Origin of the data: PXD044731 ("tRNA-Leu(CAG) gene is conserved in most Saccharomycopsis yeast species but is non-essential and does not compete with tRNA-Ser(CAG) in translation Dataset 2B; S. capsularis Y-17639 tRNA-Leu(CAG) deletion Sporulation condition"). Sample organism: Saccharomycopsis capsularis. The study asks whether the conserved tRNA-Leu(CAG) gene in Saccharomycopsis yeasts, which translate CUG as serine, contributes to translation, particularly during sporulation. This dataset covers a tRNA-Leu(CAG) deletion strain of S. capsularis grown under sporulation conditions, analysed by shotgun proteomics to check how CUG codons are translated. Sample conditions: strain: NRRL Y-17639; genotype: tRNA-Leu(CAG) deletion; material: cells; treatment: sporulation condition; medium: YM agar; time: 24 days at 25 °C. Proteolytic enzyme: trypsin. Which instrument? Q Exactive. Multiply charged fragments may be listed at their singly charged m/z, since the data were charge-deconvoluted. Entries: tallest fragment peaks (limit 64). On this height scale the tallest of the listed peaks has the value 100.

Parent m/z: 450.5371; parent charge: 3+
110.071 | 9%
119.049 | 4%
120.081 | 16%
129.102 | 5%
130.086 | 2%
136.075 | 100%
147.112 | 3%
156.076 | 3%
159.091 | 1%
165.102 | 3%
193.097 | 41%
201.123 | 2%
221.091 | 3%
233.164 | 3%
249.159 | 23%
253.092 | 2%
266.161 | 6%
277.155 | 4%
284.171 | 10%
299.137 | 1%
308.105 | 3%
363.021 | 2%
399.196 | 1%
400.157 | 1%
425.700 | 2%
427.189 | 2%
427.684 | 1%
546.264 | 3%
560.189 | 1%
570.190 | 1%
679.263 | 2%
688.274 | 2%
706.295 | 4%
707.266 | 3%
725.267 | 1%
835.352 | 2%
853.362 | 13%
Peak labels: y1 +K 147.112 | y2 +H 284.171 | y3 +D 399.196 | y4 +F 546.264 | y5 +C[Carbamidomethyl] 706.295 | y6 +F 853.362 | y6(2+) 427.189 | b2 +GY 221.091 | y1-H2O 129.102 | y1-NH3 130.086 | y2-H2O 266.161 | y6-H2O 835.352 | a2 193.097 | int YI-CO 249.159 | int DH 253.092 | int YI 277.155 | int FC[Carbamidomethyl] 308.105 | int C[Carbamidomethyl]FDH 560.189 | imm(H) 110.071 | imm(F) 120.081 | imm(Y) 136.075
Peptide matches:
1) GYYIFC[Carbamidomethyl]FDHK, 99%
Monoisotopic mass: 1348.5910 Da | Explained intensity: 88% | Cleavages seen: 7 of 9 | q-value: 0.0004 | Measured neutral mass: 1348.589 Da | Residues the ladder does not order: G1-Y2, Y3-I4